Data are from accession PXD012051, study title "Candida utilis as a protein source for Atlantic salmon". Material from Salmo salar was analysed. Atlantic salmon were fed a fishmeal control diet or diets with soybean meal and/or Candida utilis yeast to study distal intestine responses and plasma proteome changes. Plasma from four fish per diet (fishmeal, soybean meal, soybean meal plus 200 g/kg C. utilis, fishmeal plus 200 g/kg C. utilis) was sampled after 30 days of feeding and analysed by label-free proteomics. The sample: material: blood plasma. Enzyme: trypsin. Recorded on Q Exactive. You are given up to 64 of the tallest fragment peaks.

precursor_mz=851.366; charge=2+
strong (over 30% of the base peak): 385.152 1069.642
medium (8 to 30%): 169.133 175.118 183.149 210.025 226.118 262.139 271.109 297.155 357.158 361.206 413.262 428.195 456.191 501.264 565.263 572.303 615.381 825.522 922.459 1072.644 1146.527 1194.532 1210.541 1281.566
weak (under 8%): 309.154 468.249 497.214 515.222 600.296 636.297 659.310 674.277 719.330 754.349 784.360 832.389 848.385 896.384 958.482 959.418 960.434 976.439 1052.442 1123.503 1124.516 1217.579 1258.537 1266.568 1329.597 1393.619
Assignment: MPQASFQEM[Oxidation]AGM[Oxidation]VDK - probable
PTMs: oxidation on M9 and oxidation on M12 | Bonds covered: 7 of 14 | Species: Salmo salar | Precursor neutral mass: 1700.717 Da | Order not fixed by the main ion series: M1-Q3, F6-M9, G11-M12, D14-K15
Fragment annotation:
262.139: y2 +DK
361.206: y3 +V
565.263: y5 +GM[Oxidation]
636.297: y6 +A
357.158: b3 +MPQ
428.195: b4 +A
515.222: b5 +S
501.264: y5-CH4SO
572.303: y6-CH4SO
976.439: y9-CH4SO
1123.503: y10-CH4SO
1210.541: y11-CH4SO
1281.566: y12-CH4SO
497.214: b5-H2O